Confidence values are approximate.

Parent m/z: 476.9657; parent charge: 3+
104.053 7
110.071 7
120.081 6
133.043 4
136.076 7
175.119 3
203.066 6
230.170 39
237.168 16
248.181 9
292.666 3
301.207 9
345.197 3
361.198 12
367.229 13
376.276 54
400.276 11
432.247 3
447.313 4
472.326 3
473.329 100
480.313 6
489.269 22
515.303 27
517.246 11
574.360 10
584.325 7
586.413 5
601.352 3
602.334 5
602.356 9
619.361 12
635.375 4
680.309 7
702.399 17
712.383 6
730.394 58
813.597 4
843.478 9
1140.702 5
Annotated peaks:
m/z 376.276: y(1)
m/z 473.329: y(2)
m/z 237.168: y(2)++
m/z 586.413: y(3)
m/z 301.207: b(1)
m/z 400.276: b(2)
m/z 515.303: b(3)
m/z 602.334: b(4)
m/z 730.394: b(5)
m/z 843.478: b(6)
m/z 584.325: b(4)-H2O
m/z 712.383: b(5)-H2O
m/z 702.399: a(5)
m/z 203.066: internal-DS
m/z 230.170: tag ion
Best hit: [+229.1629]-AVDSQILPK[+229.1629]
Confidence in the match: confident, 99%
Monoisotopic mass: 1427.8754 Da
Precursor mass error: -0.1 ppm
Cleavages seen: 8 of 8
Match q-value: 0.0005
From protein: Large ribosomal subunit protein eL6 (RPL6, Q02878)
Location: 252-260
Precursor neutral mass: 1427.875 Da
Residues whose order the peaks leave open: none

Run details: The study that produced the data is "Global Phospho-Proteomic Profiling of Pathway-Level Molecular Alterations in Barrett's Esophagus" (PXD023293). The sample under study is from Homo sapiens. Experimental condition: material: esophageal biopsy; multiplexed: Barrett's esophagus, paired adjacent normal and non-Barrett's control biopsies. Digestion: trypsin. Analysis was carried out on Q Exactive HF-X. The software merged each recognised isotope cluster into one peak at charge 1.